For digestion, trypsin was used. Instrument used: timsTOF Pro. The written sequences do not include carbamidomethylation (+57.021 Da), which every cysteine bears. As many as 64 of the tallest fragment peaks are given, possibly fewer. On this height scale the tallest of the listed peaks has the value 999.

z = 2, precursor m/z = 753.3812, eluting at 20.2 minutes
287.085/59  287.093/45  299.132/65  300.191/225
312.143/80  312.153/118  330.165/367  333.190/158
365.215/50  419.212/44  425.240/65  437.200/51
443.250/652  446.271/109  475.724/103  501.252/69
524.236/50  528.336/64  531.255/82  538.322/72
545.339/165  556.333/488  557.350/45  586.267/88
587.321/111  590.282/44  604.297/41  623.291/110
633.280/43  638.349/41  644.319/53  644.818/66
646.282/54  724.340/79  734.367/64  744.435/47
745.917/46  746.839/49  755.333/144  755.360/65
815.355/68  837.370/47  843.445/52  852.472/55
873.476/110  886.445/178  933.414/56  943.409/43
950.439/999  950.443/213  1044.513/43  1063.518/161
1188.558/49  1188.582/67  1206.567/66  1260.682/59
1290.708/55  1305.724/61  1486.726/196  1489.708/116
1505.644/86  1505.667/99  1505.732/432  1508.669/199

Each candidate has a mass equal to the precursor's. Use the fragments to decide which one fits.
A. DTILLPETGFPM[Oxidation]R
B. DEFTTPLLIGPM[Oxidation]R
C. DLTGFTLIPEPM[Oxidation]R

Candidate A. b and y ion matches: 9 for A, 1 for B and 2 for C.

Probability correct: 99%
Ion assignments: 419.212 (y3); 623.291 (y5); 724.340 (y6); 950.439 (y8); 475.724 (y8++); 1063.518 (y9); 330.165 (b3); 443.250 (b4); 556.333 (b5); 886.445 (y8-CH4SO); 933.414 (y8-NH3); 312.153 (b3-H2O); 425.240 (b4-H2O); 538.322 (b5-H2O); 528.336 (a5)